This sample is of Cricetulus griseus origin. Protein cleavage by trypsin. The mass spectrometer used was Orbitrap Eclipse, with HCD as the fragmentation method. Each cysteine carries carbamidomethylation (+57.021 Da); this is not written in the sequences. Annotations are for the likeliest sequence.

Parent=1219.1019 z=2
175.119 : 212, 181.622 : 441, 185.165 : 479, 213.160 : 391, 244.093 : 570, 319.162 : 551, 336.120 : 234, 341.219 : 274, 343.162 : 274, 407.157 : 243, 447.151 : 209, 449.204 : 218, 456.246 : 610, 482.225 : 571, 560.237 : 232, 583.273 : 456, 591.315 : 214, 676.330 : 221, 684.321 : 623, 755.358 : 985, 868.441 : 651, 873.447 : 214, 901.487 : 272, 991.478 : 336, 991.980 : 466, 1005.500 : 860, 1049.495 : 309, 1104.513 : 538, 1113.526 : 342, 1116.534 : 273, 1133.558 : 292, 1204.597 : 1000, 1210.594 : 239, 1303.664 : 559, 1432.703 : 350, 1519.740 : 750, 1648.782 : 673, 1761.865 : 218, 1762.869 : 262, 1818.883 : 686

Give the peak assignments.
185.165  a2
213.160  b2
244.093  int(QD)
319.162  y3
336.120  int(DYG)
341.219  b3
343.162  int(VQD)
407.157  int(QDY)
449.204  int(DYGL)
456.246  b4
482.225  y4
583.273  y5
676.330  b6
684.321  y6
755.358  y7
868.441  y8
991.478  y18^2+
991.980  y18^2+ iso1
1104.513  y20-NH3^2+
1133.558  y10
1204.597  y11
1210.594  parent-NH3^2+
1303.664  y12
1432.703  b13
1519.740  y14
1648.782  y15
1761.865  y16
1762.869  y16 iso1
1818.883  y17

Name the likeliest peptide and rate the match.
LVQDYGLESEVAQHLATTYGDK
Certainty: 99%

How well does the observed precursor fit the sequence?
A theoretical m/z of 1219.0977 puts the error at +3.4 ppm.

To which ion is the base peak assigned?
The ion y11 accounts for m/z 1204.597: the last 11 residues (AQHLATTYGDK), charge 1+.

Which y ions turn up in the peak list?
y3, y4, y5, y6, y7, y8, y10, y11, y12, y14, y15, y16, y17 and y18.